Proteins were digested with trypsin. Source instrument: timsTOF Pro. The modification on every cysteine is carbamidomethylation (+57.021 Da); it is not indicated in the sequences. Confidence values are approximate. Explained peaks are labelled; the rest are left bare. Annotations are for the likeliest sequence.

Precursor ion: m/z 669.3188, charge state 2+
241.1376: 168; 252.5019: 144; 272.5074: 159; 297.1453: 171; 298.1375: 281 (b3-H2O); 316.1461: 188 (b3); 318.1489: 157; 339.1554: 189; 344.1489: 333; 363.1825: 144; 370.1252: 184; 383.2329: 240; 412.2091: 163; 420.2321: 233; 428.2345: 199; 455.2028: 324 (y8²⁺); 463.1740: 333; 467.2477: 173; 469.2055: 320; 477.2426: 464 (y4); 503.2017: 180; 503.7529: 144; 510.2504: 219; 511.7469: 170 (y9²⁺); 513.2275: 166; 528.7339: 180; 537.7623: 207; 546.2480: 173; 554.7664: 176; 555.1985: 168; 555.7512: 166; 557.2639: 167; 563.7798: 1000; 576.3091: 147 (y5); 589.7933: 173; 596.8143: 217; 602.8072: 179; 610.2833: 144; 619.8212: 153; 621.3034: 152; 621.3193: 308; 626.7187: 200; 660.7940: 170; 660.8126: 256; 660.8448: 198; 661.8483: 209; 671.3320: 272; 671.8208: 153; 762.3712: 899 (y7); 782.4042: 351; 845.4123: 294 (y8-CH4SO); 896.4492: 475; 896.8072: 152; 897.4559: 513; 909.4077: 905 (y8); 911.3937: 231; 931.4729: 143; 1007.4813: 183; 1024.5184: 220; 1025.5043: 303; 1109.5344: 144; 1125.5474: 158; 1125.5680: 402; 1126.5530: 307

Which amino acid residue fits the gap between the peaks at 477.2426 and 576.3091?
The spacing of 99.0665 matches valine (V), whose residue mass is 99.0684.

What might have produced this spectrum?
#1 IDSLM(ox)N(deam)AVGCLK [95%]

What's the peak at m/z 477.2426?
The identity of the m/z 477.2426 peak is y4: the last 4 residues (GCLK), charge 1+.

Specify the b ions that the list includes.
b3.

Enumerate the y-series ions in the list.
y4, y5, y7, y8 and y9.